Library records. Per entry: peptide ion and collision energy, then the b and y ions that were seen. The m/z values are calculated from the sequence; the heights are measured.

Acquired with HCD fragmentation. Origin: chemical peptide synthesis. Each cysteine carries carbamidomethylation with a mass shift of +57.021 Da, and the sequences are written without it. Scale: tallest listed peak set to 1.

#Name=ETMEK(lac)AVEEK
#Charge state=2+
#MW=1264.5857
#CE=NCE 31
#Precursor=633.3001
质荷比	相对强度	归属
147.113	1.000	y1
231.098	0.705	b2
276.155	0.765	y2
362.138	0.071	b3
405.198	0.623	y3
431.205	0.060	b7++
452.735	0.032	y7++
495.726	0.022	b8++
504.266	0.580	y4
518.255	0.080	y8++
560.247	0.101	b9++
575.304	0.702	y5
691.297	0.068	b5
775.420	0.543	y6
904.462	0.359	y7
990.445	0.008	b8
1035.503	0.092	y8
1119.487	0.013	b9

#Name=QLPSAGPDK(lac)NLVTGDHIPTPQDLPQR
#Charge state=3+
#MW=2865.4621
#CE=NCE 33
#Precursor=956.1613
质荷比	相对强度	归属
175.119	0.102	y1
242.150	0.092	b2
339.203	0.012	b3
400.230	0.075	y3
427.230	0.049	y7++
497.272	0.010	b5
513.314	0.231	y4
526.280	0.013	y9++
628.341	0.041	y5
646.846	0.010	b12++
737.376	0.010	y13++
787.900	0.056	y14++
837.434	0.012	y15++
853.453	0.118	y7
893.976	0.012	y16++
950.997	0.029	y17++
954.500	0.027	y8
1007.516	0.019	b19++
1051.055	0.045	y18++
1051.553	1.000	y9
1157.095	0.080	y20++
1164.637	0.068	y10
1177.585	0.012	b22++
1185.606	0.080	y21++
1193.616	0.014	b11
1221.125	0.036	y22++
1264.641	0.038	y23++
1301.696	0.063	y11
1313.167	0.132	y24++
1473.745	0.042	y13
1574.792	0.119	y14
1673.861	0.021	y15

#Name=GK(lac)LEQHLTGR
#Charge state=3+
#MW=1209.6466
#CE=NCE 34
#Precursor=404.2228
质荷比	相对强度	归属
175.119	0.958	y1
232.140	0.243	y2
258.145	0.616	b2
292.169	0.365	y5++
333.188	0.740	y3
356.198	0.033	y6++
371.229	0.054	b3
420.720	0.111	y7++
446.272	1.000	y4
477.262	0.241	y8++
583.331	0.748	y5
711.390	0.327	y6
840.432	0.147	y7

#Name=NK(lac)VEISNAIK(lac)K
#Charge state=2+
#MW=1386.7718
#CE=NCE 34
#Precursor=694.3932
质荷比	相对强度	归属
147.113	0.247	y1
315.166	1.000	b2
347.229	0.427	y2
414.235	0.228	b3
460.313	0.127	y3
531.350	0.056	y4
543.277	0.101	b4
645.393	0.081	y5
732.425	0.256	y6
845.509	0.176	y7
974.552	0.541	y8
1073.620	0.520	y9

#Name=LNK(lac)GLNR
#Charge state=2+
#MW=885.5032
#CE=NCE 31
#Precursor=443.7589
质荷比	相对强度	归属
175.119	0.252	y1
228.134	0.231	b2
243.140	0.019	b4++
289.162	0.182	y2
330.195	0.194	y5++
387.217	0.170	y6++
402.246	0.209	y3
428.250	0.121	b3
459.267	1.000	y4
485.272	0.021	b4
659.383	0.783	y5
773.426	0.568	y6

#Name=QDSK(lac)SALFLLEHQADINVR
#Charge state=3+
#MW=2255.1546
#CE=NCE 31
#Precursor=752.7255
质荷比	相对强度	归属
175.119	0.616	y1
244.093	0.432	b2
266.124	0.041	b4++
274.187	0.096	y2
331.125	0.232	b3
388.230	0.151	y3
476.752	0.333	y8++
501.314	0.540	y4
531.241	0.095	b4
541.273	0.259	y9++
597.815	0.313	y10++
616.341	0.284	y5
618.273	0.041	b5
654.357	0.666	y11++
687.378	0.574	y6
721.370	0.034	b12++
727.891	0.536	y12++
784.433	0.157	y13++
785.399	0.082	b13++
802.394	0.022	b7
815.437	0.710	y7
819.952	0.659	y14++
863.468	0.997	y15++
949.463	0.060	b8
952.496	1.000	y8
963.526	0.174	y16++
1007.042	0.255	y17++
1064.555	0.105	y18++
1081.538	0.466	y9
1194.623	0.497	y10
1307.707	0.130	y11
1454.775	0.073	y12
1567.859	0.026	y13
1638.896	0.024	y14
1725.928	0.021	y15

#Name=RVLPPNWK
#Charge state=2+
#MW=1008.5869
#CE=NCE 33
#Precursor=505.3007
质荷比	相对强度	归属
147.113	0.249	y1
233.660	0.153	b4++
256.177	0.053	b2
282.187	0.035	b5++
333.192	0.255	y2
339.208	0.009	b6++
369.261	0.575	b3
447.235	0.041	y3
466.314	0.081	b4
544.288	0.076	y4
563.366	0.026	b5
641.341	0.238	y5
677.409	1.000	b6
754.425	0.022	y6
853.493	0.020	y7
863.489	0.158	b7

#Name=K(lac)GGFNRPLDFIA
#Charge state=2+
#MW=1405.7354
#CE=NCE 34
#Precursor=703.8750
质荷比	相对强度	归属
203.139	0.101	y2
258.145	0.095	b2
315.166	0.129	b3
366.693	0.063	b6++
415.219	0.014	b7++
462.235	0.013	b4
471.761	0.037	b8++
529.275	0.664	b9++
602.809	0.089	b10++
675.371	0.032	y6
732.379	0.122	b6
942.516	0.055	b8
945.515	0.055	y8
1057.542	1.000	b9
1092.584	0.031	y9
1149.605	0.099	y10
1204.611	0.421	b10
1206.627	0.172	y11
1317.695	0.016	b11

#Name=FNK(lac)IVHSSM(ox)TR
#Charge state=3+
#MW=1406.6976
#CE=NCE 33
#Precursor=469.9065
质荷比	相对强度	归属
175.119	0.605	y1
262.119	0.175	b2
276.167	0.084	y2
367.666	0.725	y6++
417.200	0.350	y7++
423.202	0.102	y3
462.235	0.310	b3
473.742	0.099	y8++
510.234	0.252	y4
573.800	0.343	y9++
575.319	0.088	b4
597.266	1.000	y5
630.822	0.362	y10++
734.325	0.846	y6
833.393	0.719	y7
946.477	0.165	y8

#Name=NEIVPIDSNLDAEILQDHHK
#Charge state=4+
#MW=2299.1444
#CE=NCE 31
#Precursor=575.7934
质荷比	相对强度	归属
147.113	1.000	y1
244.093	0.663	b2
284.172	0.273	y2
357.177	0.604	b3
421.231	0.223	y3
445.746	0.088	y7++
456.245	0.590	b4
507.255	0.025	y13+++
510.267	0.102	y8++
536.258	0.125	y4
545.786	0.227	y9++
553.298	0.397	b5
603.299	0.301	y10++
615.643	0.159	y16+++
659.841	0.280	y11++
664.316	0.148	y5
666.382	0.052	b6
686.360	0.028	y18+++
716.863	0.273	y12++
760.379	0.137	y13++
777.400	0.394	y6
817.892	0.062	y14++
868.441	0.026	b8
890.484	0.235	y7
1019.527	0.100	y8
1090.564	0.070	y9
1205.591	0.025	y10
1281.632	0.015	b12
1432.718	0.008	y12

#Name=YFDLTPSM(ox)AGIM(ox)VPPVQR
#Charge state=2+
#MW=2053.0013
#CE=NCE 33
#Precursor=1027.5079
质荷比	相对强度	归属
175.119	0.430	y1
303.178	0.112	y2
311.139	0.132	b2
426.166	0.558	b3
499.299	0.086	y4
596.352	1.000	y5
695.420	0.093	y6
842.455	0.090	y7
1414.718	0.146	y13